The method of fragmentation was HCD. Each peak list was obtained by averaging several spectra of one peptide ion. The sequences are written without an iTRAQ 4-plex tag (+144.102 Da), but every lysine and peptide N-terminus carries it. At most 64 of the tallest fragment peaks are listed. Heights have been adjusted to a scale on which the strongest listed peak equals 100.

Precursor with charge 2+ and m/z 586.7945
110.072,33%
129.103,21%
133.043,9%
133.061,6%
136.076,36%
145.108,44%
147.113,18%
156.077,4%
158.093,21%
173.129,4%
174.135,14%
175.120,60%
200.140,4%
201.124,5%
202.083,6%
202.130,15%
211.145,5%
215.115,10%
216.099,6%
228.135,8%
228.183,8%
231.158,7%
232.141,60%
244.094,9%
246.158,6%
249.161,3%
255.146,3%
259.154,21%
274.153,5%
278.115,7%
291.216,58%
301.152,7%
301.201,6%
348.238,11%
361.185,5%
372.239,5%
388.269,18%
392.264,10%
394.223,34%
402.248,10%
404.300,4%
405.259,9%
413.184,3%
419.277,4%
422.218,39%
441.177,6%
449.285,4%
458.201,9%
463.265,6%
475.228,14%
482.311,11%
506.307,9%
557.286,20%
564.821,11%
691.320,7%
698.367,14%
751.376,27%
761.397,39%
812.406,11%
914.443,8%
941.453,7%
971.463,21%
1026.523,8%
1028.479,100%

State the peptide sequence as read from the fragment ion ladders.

The precursor sits at m/z 586.7945 with charge 2+, so the neutral mass is 1171.574 Da.

y-ion ladder, read starting at the C-terminus, from H2O plus a proton (19.018):
y1 175.120: +156.102 = R
y2 232.141: +57.021 = G
y3 361.185: +129.044 = E
y4 475.228: +114.043 = N
y6 751.376: +276.148 = tentatively L/I + Y, order unknown
y7 914.443: +163.067 = Y
y8 971.463: +57.020 = G
From the end of the y ladder to the whole peptide (MH+): 201.12 = G with the terminal +144.10

b ions in order from the N-terminus, measured from a proton (1.007):
b1 202.130: +201.123 = G with the terminal +144.10
b2 259.154: +57.024 = G
b3 422.218: +163.064 = Y
b5 698.367: +276.149 = tentatively L/I + Y, order unknown
b6 812.406: +114.039 = N
b7 941.453: +129.047 = E
Taking water and the last b ion from MH+ leaves 213.12 = tentatively G + R, or N + V, order unknown

Combined: GGY[gap 276.149]NEGR. These steps give only the mass of each gap.

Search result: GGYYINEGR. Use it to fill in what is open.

YI accounts for the 276.149 gap (calc. 276.147).
Whole peptide: calculated 1171.574 Da, measured 1171.574.

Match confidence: 0.99
Fragment ions:
ion	m/z
y_1	175.12
y_2	232.14
y_3	361.19
y_4	475.23
y_6	751.38
y_7	914.44
y_8	971.46
b_1	202.13
b_2	259.15
b_3	422.22
b_5	698.37
b_6	812.41
b_7	941.45
y_1-NH3	158.09
y_2-NH3	215.12
y_4-NH3	458.20
a_1	174.14
a_2	231.16
a_3	394.22
int IN-CO	200.14
int NE-CO	216.10
int IN	228.14
int NE	244.09
Imm-Y	136.08
tag ion	145.11